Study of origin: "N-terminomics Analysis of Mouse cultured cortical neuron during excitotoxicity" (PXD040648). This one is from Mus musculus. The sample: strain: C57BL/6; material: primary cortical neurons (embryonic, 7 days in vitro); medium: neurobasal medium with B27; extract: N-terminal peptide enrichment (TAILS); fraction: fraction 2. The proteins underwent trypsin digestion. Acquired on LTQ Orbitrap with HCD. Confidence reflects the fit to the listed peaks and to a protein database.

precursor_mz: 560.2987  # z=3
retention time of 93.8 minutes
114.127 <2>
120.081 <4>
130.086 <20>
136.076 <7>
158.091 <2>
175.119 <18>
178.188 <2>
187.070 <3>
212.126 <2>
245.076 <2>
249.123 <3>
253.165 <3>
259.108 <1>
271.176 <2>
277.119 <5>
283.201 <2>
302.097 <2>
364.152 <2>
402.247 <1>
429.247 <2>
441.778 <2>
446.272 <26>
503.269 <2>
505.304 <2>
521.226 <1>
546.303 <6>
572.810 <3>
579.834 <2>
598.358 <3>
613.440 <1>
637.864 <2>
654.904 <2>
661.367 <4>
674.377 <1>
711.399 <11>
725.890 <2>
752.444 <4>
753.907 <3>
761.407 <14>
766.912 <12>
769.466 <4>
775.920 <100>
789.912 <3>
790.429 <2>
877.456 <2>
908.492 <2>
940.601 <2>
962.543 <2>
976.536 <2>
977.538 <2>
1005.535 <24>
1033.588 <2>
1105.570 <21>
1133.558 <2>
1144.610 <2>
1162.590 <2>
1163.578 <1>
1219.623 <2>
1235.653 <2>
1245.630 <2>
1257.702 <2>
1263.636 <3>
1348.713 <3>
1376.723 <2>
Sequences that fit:
* (me2)-EAEYFELPELVRR, probability 90%
Molecular formula: C77H119N19O23; Calculated monoisotopic mass: 1677.8726 Da; Mass error: +1.0 ppm; Explained intensity: 22%; From protein: BTB/POZ domain-containing protein KCTD12 (Kctd12, Q6WVG3); Location: 116-128; Measured neutral mass: 1677.874 Da
Peak annotations:
ion	m/z
a1	130.09
y1	175.12
y12 2+	761.41
immonium Y	136.08
immonium F	120.08
y6-NH3	752.44
y6	769.47
y10 2+	661.37
y7 2+	441.78
y9 2+	579.83
y11 2+	725.89
y1-NH3	158.09
AEY internal	364.15
b4	521.23